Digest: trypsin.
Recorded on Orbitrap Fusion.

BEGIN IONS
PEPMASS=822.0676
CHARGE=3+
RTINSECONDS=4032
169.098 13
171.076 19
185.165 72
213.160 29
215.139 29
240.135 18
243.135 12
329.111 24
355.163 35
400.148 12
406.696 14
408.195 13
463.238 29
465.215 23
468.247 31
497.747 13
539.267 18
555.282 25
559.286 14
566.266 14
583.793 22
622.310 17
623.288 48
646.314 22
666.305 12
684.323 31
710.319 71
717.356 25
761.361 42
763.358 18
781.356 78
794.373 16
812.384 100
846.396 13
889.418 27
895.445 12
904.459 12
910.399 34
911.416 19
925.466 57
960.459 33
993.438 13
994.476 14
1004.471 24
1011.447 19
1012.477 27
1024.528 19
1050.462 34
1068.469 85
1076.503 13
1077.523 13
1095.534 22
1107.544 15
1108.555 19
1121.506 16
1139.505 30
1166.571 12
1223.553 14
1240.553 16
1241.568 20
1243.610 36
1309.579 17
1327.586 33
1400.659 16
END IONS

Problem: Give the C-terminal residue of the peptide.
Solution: Lysine [K].

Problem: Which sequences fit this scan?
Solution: VIPAADLSEQISTAGTEASGTGNM[Oxidation]K
Posterior probability: 0.99

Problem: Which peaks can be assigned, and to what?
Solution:
ion	m/z
y3	408.195
y4	465.215
y5	566.266
y6	623.288
y7	710.319
y8	781.356
y9	910.399
y10	1011.447
y11	1068.469
y12	1139.505
y13	1240.553
y14	1327.586
b2	213.160
b10	1024.528
y6-CH4SO	559.286
y8-CH4SO	717.356
y9-CH4SO	846.396
y10-H2O	993.438
y11-CH4SO	1004.471
y11-H2O	1050.462
y12-H2O	1121.506
y14-H2O	1309.579
a2	185.165
internal PAA	240.135
internal PAAD	355.163
internal PAADL	468.247
internal PAADLS	555.282